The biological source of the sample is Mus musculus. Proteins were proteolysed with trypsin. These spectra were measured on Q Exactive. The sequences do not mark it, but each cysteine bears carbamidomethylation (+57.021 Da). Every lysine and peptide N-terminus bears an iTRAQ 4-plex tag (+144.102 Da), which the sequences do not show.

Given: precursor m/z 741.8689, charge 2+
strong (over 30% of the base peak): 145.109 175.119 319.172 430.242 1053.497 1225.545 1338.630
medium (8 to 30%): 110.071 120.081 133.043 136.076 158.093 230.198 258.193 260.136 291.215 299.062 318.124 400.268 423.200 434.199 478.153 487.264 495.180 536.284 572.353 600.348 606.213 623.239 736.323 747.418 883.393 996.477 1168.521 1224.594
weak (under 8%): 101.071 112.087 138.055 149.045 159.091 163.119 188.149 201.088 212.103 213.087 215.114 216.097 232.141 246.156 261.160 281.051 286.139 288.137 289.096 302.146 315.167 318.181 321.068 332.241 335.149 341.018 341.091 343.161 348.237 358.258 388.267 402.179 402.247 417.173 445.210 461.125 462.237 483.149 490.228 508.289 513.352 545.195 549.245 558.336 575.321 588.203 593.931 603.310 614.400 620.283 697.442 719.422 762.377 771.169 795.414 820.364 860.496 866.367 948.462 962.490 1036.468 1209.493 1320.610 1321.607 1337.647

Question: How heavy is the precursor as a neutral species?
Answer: A neutral mass of 1481.723 Da follows from (m/z − 1.00728) × 2.

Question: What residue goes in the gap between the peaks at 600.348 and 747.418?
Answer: The distance between the peaks is 147.070, which fits the residue mass of phenylalanine (F), 147.068.

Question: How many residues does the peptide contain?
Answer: 11 residues.

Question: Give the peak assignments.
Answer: y_8 at 1053.497 | b_3 at 430.242 | y_10 at 1225.545 | y_1 at 175.119 | tag ion at 145.109 | b_5 at 600.348 | b_4 at 487.264 | y_6 at 883.393 | b_6 at 747.418 | a_5 at 572.353 | y_5 at 736.323 | y_3-NH3 at 478.153 | y_4 at 623.239 | a_1 at 230.198 | immonium F at 120.081 | b_1 at 258.193 | y_1-NH3 at 158.093 | y_2-NH3 at 318.124 | y_3 at 495.180 | y_4-NH3 at 606.213 | y_9 at 1168.521 | y_7 at 996.477 | immonium C(cam) at 133.043 | a_6 at 719.422 | internal CC at 321.068 | y_2 at 335.149 | internal GLF at 318.181 | immonium Q at 101.071 | b_7 at 860.496 | internal LQC at 402.179 | y_6-NH3 at 866.367 | immonium R-NH3 at 112.087 | internal DGL at 286.139 | internal FLQC at 549.245 | internal GDGL at 343.161 | a_3 at 402.247 | internal QC at 289.096 | internal LF at 261.160 | y_8-NH3 at 1036.468 | y_7-NH3^2 at 490.228

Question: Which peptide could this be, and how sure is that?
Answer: {"LGDGLFLQCCR": "99%"}

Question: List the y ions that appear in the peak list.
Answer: y1, y2, y3, y4, y5, y6, y7, y8, y9 and y10.

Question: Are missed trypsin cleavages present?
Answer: No missed cleavages.

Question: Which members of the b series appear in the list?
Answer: b1, b3, b4, b5, b6 and b7.